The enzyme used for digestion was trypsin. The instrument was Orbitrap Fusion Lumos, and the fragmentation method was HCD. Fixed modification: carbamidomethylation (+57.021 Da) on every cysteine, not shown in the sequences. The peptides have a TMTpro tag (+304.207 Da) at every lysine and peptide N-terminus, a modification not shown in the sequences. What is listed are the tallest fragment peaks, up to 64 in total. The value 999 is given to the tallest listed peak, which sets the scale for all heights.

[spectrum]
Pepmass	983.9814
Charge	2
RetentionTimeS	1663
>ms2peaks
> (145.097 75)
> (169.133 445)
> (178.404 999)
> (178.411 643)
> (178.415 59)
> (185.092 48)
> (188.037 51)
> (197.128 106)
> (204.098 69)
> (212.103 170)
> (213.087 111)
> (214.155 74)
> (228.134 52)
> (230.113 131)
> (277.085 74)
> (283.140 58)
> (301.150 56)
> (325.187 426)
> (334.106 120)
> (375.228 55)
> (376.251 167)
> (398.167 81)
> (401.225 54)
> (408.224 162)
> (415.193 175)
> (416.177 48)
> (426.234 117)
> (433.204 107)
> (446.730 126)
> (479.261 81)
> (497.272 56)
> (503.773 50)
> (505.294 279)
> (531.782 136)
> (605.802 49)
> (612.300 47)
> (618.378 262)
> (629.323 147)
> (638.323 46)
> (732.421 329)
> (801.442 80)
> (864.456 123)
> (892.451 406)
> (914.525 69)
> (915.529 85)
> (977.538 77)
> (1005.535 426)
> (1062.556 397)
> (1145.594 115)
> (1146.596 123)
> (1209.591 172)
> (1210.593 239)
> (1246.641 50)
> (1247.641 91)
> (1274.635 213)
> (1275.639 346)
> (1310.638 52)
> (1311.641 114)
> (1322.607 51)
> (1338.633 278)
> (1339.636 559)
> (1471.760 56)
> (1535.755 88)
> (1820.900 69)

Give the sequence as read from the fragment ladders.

Precursor m/z 983.9814 at 2+ works out to 1965.948 Da neutral mass.

The y series is read from the C-terminus and starts from water plus a proton (19.018):
y2 204.098: +185.080 = a gap that could be A + N, or G + Q
y4 433.204: +229.106 = a gap that could be Q + T
y6 629.323: +196.119 = a gap that could be P + V
MH+ - last y ion: 1337.63 = residues left unassigned

Take a proton (1.007) as the start and read the b series from the N-terminus:
b1 376.251: +375.244 = A with the terminal +304.21
b2 505.294: +129.043 = E
b3 618.378: +113.084 = L/I
b4 732.421: +114.043 = N
b5 892.451: +160.030 = C(+57.02)
b6 1005.535: +113.084 = L/I
b7 1062.556: +57.021 = G
b8 1209.591: +147.035 = M(+15.99)
b9 1338.633: +129.042 = E

Putting the steps together: AELNCLGM[+15.9949]E[196.119 Da][229.106 Da][185.080 Da]. This is not a full sequence. L is written for L/I.

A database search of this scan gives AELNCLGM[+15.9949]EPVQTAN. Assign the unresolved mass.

Gap 196.119 -> PV (196.121)
Gap 229.106 -> QT (229.106)
Gap 185.080 -> AN (185.080)
Whole peptide: calculated 1965.946 Da, measured 1965.948.

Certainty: 99%
Annotation:
* 204.098 = y2
* 283.140 = int. QTA-H2O
* 301.150 = int. QTA
* 325.187 = int. PVQ
* 334.106 = int. GM[+15.9949]E
* 376.251 = b1
* 415.193 = y4-H2O
* 416.177 = y4-NH3
* 426.234 = int. PVQT
* 433.204 = y4
* 497.272 = int. PVQTA
* 505.294 = b2
* 612.300 = y6-NH3
* 618.378 = b3
* 629.323 = y6
* 732.421 = b4
* 864.456 = a5
* 892.451 = b5
* 977.538 = a6
* 1005.535 = b6
* 1062.556 = b7
* 1145.594 = b8-CH4SO
* 1146.596 = b8-CH4SO M+1
* 1209.591 = b8
* 1210.593 = b8 M+1
* 1274.635 = b9-CH4SO
* 1310.638 = a9
* 1338.633 = b9